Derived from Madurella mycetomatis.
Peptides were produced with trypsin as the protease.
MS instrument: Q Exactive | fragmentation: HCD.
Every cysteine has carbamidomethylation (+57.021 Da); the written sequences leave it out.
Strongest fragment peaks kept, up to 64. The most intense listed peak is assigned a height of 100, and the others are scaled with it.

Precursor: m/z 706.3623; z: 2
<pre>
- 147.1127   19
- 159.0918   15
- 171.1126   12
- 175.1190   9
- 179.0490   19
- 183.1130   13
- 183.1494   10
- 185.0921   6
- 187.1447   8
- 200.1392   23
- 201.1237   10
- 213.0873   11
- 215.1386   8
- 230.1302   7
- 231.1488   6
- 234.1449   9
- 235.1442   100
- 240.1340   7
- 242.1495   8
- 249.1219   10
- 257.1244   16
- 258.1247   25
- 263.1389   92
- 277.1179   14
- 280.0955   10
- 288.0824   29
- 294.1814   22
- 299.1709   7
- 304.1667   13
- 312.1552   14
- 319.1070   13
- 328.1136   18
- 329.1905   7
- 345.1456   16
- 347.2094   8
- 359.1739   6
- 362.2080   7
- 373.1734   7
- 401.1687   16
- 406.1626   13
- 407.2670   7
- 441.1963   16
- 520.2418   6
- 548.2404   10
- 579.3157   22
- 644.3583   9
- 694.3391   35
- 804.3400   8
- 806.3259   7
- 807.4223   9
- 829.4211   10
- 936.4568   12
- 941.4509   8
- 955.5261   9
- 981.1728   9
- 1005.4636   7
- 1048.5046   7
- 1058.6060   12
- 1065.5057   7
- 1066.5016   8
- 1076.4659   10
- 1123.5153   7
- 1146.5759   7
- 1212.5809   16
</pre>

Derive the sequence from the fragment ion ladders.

Precursor (2+) at m/z 706.3623: neutral mass 1410.710 Da.

y series, C-terminal residue first, counted from water plus a proton (19.018):
y1 147.1127: +128.0949 = K
y2 294.1814: +147.0687 = F
y3 407.2670: +113.0856 = L/I
y5 579.3157: +172.0487 = a gap that may be D + G (this step gives no order)
y6 694.3391: +115.0234 = maybe D
y7 807.4223: +113.0832 = L/I
y8 936.4568: +129.0345 = E
y9 1065.5057: +129.0489 = E
y10 1212.5809: +147.0752 = F
MH+ exceeds the last y ion by 199.14, corresponding to a gap that may be A + K (this step gives no order)

b ladder (N-terminus first), start = proton (1.007):
b2 200.1392: +199.1319 = a gap that may be A + K (this step gives no order)
b3 347.2094: +147.0702 = F
b 1005.4636: +658.2542 = an unresolved gap
Step from the final b ion to the whole peptide (MH+ - H2O): 388.24 = an unresolved gap

That gives <199.1319>FEEL<115.0234><172.0487>LFK; these steps do not settle the rest. Any L could be I.

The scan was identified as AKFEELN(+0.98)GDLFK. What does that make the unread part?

Gap 199.1319 -> AK (199.132)
Gap 115.0234 -> N(+0.98) (115.027)
Gap 172.0487 -> GD (172.048)
Peptide mass: 1410.703 Da (calculated).

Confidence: strong, 90%
Ion assignments:
ion	m/z
y1	147.1127
b2-NH3	183.1130
b2	200.1392
int N(+0.98)GD	288.0824
y2	294.1814
b3	347.2094
int LN(+0.98)GD	401.1687
int FEE	406.1626
y3	407.2670
y5	579.3157
y6	694.3391
y7	807.4223
y8	936.4568
b9	1005.4636
y9	1065.5057
y9 isotope	1066.5016
y10	1212.5809